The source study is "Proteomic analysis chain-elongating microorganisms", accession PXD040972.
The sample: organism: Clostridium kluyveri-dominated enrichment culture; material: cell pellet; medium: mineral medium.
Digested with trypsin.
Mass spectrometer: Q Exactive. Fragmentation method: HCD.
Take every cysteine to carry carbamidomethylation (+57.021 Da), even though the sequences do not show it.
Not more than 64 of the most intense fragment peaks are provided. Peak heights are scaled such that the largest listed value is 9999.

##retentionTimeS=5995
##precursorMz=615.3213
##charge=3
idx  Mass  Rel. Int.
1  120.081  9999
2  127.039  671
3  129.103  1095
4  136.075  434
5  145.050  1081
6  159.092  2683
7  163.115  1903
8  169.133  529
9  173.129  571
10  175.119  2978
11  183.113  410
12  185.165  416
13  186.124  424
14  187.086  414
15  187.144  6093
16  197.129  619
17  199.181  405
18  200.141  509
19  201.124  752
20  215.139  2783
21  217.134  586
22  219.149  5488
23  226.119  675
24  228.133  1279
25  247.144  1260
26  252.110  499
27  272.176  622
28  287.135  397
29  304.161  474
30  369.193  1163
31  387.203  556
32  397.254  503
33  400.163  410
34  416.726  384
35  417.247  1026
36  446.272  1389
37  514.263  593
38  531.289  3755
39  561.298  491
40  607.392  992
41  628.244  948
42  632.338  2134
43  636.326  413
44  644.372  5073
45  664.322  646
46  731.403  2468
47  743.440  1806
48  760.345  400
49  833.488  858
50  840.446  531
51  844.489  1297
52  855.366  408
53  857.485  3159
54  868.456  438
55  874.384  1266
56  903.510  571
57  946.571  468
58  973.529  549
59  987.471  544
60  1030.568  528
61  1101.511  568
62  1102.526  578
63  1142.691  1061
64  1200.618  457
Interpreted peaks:
175.119  y1 +R
304.161  y2 +E
417.247  y3 +L
531.289  y4 +N
644.372  y5 +L
743.440  y6 +V
857.485  y7 +N
247.144  b2 +FV
760.345  b6
874.384  b7 +N
987.471  b8 +I
1101.511  b9 +N
287.135  y2-NH3
514.263  y4-NH3
219.149  a2
200.141  int. NI-CO
228.133  int. NI
252.110  int. HN
400.163  int. FDH
120.081  imm. F
First choice: FVFDHNNINVLNLER, 99%
PTMs: none | Formula: C83H126N24O24 | Calculated mass: 1842.9377 Da | Precursor error: +2.4 ppm | Share of listed intensity explained: 49% | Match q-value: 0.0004